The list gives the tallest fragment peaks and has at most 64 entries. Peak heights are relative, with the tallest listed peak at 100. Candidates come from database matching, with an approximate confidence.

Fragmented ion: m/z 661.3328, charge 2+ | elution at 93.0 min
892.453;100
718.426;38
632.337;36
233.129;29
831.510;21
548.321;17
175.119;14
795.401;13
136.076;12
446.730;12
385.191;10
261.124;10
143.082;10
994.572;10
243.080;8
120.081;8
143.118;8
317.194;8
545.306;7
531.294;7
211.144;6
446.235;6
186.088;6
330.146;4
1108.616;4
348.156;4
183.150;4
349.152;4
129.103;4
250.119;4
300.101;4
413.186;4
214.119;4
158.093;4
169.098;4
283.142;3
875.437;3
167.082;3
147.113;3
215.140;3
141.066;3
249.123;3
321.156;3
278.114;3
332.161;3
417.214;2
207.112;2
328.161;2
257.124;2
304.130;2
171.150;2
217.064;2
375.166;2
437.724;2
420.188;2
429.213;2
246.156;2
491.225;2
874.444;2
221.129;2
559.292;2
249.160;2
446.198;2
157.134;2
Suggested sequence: QMGLPYSVEAAR, 0.99
Formula: C57H92N16O18S | Monoisotopic mass: 1320.6496 Da | Mass error: +1.1 ppm | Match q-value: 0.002 | Precursor neutral mass: 1320.651 Da
Fragment assignments:
136.076,immonium Y
143.082,internal AA
158.093,y1-NH3
175.119,y1
183.150,internal LP-CO
211.144,internal LP
233.129,internal PY-CO
243.080,b2-NH3
246.156,y2
261.124,internal PY
300.101,b3-NH3
317.194,y3
330.146,internal PYS-H2O
348.156,internal PYS
413.186,b4-NH3
429.213,y4-NH3
437.724,y8-H2O^2
446.235,y4
446.730,y8^2
545.306,y5
632.337,y6
795.401,y7
874.444,y8-H2O
892.453,y8

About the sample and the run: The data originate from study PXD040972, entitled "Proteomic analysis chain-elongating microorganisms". The sample: organism: Clostridium kluyveri-dominated enrichment culture; material: cell pellet; medium: mineral medium. The digestion used trypsin. Data were collected with HCD fragmentation on Q Exactive.